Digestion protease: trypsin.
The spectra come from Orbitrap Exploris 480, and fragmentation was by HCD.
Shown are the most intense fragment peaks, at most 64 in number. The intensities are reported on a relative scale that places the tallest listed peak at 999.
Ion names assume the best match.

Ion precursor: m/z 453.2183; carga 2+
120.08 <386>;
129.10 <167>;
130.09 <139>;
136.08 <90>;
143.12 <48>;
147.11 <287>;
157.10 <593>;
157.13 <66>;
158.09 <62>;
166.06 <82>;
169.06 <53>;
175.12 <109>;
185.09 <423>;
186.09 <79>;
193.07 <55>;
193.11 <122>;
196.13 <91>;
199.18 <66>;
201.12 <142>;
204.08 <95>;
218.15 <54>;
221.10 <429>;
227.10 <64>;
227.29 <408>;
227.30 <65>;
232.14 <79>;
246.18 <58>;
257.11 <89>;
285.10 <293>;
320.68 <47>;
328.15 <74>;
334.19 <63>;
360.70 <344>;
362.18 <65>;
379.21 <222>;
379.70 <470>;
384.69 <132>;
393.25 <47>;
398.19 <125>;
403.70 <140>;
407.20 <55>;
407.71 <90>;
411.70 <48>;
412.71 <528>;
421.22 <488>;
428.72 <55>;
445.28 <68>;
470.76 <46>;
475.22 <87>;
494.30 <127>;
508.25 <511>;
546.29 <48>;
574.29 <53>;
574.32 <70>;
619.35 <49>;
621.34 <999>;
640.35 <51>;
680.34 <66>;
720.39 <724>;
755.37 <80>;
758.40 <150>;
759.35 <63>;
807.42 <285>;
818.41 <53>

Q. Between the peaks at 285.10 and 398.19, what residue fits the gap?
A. They sit 113.09 apart, and that matches leucine or isoleucine (L/I) (residue mass 113.08).

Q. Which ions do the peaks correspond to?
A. 175.12 y1; 232.14 y2; 379.21 y3; 508.25 y4; 621.34 y5; 758.40 y6; 379.70 y6^2+; 285.10 b2; 398.19 b3; 158.09 y1-17; 362.18 y3-17; 221.10 b2-64; 334.19 b3-64; 257.11 a2; 421.22 precursor-64^2+; 120.08 Imm-F

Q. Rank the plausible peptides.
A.
1. M(ox)HLEFGR (99%)

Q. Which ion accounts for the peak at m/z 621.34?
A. At m/z 621.34 the ion is y5, which denotes the last 5 residues (LEFGR), charge 1+.

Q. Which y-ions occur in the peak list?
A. y1, y2, y3, y4, y5 and y6.

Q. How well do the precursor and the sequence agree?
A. Compared with the calculated m/z (453.2185), the error amounts to -0.5 ppm.

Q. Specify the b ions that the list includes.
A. b2 and b3.